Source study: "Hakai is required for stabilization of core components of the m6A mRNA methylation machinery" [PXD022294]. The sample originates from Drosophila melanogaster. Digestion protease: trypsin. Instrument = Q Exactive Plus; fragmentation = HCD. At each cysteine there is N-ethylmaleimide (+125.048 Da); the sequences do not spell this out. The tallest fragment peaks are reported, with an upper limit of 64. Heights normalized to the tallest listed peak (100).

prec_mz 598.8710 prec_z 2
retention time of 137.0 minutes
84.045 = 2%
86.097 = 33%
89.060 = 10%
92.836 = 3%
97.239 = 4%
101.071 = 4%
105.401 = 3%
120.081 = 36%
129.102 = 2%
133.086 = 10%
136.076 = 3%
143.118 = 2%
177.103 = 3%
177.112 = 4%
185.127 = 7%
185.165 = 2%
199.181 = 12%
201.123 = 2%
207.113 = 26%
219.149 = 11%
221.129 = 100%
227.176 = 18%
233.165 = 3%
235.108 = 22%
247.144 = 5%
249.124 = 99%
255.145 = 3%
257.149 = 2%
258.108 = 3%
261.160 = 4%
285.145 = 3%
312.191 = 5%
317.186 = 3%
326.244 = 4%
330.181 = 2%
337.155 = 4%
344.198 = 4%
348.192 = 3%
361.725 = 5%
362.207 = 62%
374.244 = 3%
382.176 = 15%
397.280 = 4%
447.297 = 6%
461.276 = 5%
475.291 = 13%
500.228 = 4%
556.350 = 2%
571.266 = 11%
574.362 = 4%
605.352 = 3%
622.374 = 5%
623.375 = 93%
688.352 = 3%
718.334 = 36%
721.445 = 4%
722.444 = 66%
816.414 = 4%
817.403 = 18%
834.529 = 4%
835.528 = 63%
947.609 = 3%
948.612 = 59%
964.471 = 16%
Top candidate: TFLIVPELVR(+10.01) [0.99]
Modified residues: a heavy SILAC label on R10
Formula: C51[13C]6H95N9[15N]4O14
Calculated mass: 1195.7204 Da
Error: +5.9 ppm
Intensity explained: 72%
Bond coverage: 6 of 9
Neutral mass: 1195.727 Da
Stretches of unproven order: T1-F2, P6-E7, L8-V9
Annotation:
84.045 = 2% <immonium E-H2O>
86.097 = 33% <immonium L/I>
89.060 = 10% <unassigned>
92.836 = 3% <unassigned>
97.239 = 4% <unassigned>
101.071 = 4% <unassigned>
105.401 = 3% <unassigned>
120.081 = 36% <immonium F>
129.102 = 2% <unassigned>
133.086 = 10% <unassigned>
136.076 = 3% <unassigned>
143.118 = 2% <unassigned>
177.103 = 3% <unassigned>
177.112 = 4% <unassigned>
185.127 = 7% <y1>
185.165 = 2% <unassigned>
199.181 = 12% <internal LI-CO>
201.123 = 2% <unassigned>
207.113 = 26% <unassigned>
219.149 = 11% <unassigned>
221.129 = 100% <a2>
227.176 = 18% <internal LI>
233.165 = 3% <internal FL-CO>
235.108 = 22% <unassigned>
247.144 = 5% <unassigned>
249.124 = 99% <b2>
255.145 = 3% <unassigned>
257.149 = 2% <unassigned>
258.108 = 3% <unassigned>
261.160 = 4% <internal FL>
285.145 = 3% <unassigned>
312.191 = 5% <y5^2>
317.186 = 3% <unassigned>
326.244 = 4% <internal LIV>
330.181 = 2% <unassigned>
337.155 = 4% <unassigned>
344.198 = 4% <b3-H2O>
348.192 = 3% <unassigned>
361.725 = 5% <y6^2>
362.207 = 62% <b3>
374.244 = 3% <internal FLI>
382.176 = 15% <unassigned>
397.280 = 4% <y3>
447.297 = 6% <a4>
461.276 = 5% <unassigned>
475.291 = 13% <b4>
500.228 = 4% <unassigned>
556.350 = 2% <b5-H2O>
571.266 = 11% <unassigned>
574.362 = 4% <b5>
605.352 = 3% <unassigned>
622.374 = 5% <unassigned>
623.375 = 93% <y5>
688.352 = 3% <unassigned>
718.334 = 36% <unassigned>
721.445 = 4% <unassigned>
722.444 = 66% <y6>
816.414 = 4% <unassigned>
817.403 = 18% <unassigned>
834.529 = 4% <unassigned>
835.528 = 63% <y7>
947.609 = 3% <unassigned>
948.612 = 59% <y8>
964.471 = 16% <unassigned>